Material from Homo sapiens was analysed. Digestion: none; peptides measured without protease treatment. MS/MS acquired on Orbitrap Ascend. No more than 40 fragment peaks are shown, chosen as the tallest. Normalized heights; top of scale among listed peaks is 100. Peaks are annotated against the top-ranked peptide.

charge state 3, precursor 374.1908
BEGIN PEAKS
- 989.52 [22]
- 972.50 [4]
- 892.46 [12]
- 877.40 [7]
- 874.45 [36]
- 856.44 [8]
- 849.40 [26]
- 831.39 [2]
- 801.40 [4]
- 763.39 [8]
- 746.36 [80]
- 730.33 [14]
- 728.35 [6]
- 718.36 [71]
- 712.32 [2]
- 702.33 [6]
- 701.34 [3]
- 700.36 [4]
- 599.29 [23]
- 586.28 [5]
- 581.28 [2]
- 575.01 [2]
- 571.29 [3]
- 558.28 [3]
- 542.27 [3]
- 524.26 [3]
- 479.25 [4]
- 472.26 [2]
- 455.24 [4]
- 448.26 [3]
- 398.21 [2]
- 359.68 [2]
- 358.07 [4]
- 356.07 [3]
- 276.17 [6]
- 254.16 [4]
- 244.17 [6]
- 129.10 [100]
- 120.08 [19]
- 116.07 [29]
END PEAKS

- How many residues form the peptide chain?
  Number of residues: 11.

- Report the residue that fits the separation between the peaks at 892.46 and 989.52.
  Difference 97.06, in line with proline (P) (residue mass 97.05).

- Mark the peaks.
  116.07 = y1; 244.17 = y2; 448.26 = y4; 892.46 = y9; 989.52 = y10; 586.28 = b6; 730.33 = b8; 877.40 = b9; 874.45 = y9-H2O; 972.50 = y10-NH3; 712.32 = b8-H2O; 558.28 = a6; 702.33 = a8; 849.40 = a9; 254.16 = int(PR); 276.17 = int(FK); 398.21 = int(PRGS); 455.24 = int(PRGSG); 542.27 = int(PRGSGS); 120.08 = imm F

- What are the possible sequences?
  MPRGSGSGFKP (prob. 99%)

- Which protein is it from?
  SAFB-like transcription modulator (SLTM, Q9NWH9), residues 1015 to 1025.

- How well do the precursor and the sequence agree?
  m/z (calc) = 374.1904; error = +0.9 ppm.

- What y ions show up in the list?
  y1, y2, y4, y9 and y10.

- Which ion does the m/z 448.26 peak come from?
  m/z 448.26 is identified as y4, representing the last 4 residues (GFKP), charge 1+.